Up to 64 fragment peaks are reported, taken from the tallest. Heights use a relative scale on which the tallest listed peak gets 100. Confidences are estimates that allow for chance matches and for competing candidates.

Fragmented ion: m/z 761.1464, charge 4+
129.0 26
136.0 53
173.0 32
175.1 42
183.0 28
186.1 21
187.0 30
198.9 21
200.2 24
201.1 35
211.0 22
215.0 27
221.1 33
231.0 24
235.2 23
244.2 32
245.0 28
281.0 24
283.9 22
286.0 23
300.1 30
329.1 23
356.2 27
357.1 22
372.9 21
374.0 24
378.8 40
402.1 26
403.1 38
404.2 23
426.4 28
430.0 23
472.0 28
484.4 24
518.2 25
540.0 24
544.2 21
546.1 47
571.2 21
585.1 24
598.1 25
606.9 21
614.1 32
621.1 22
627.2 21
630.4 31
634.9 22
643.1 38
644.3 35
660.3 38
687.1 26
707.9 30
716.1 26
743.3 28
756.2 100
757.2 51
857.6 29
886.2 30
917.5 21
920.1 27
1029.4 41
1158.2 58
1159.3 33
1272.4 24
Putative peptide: KADLNTITESSAALQNLIEGSEPILEER
Assignment confidence: 0.90
Calculated mass: 3040.5564 Da; Explained intensity: 26%; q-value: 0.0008; Source protein: Utrophin (UTRN, P46939); Position in protein: 1598-1625; Taxon: Homo sapiens; Precursor neutral mass: 3040.556 Da; Residues whose order the peaks leave open: K1-A2, D3-T6, I7-L17, G20-I24, L25-E27
Fragment ions:
y1 +R	175.1
y4 +LEE	546.1
y9	1029.4
y10 +E	1158.2
b2 +KA	200.2
b6	643.1
b17++	886.2
y2-H2O	286.0
b2-NH3	183.0
b7++ or y6++	378.8
y6 or b7	756.2
y10 M+1	1159.3

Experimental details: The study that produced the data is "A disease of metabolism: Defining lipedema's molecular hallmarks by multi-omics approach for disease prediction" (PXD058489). Derived from Homo sapiens. Sample details: run type: fraction series; material: subcutaneous adipose tissue; fraction: gel slice 1. Digestion of the proteins employed trypsin. Acquisition instrument: Orbitrap Fusion Lumos. Expect fragment mass errors of up to 0.5 m/z.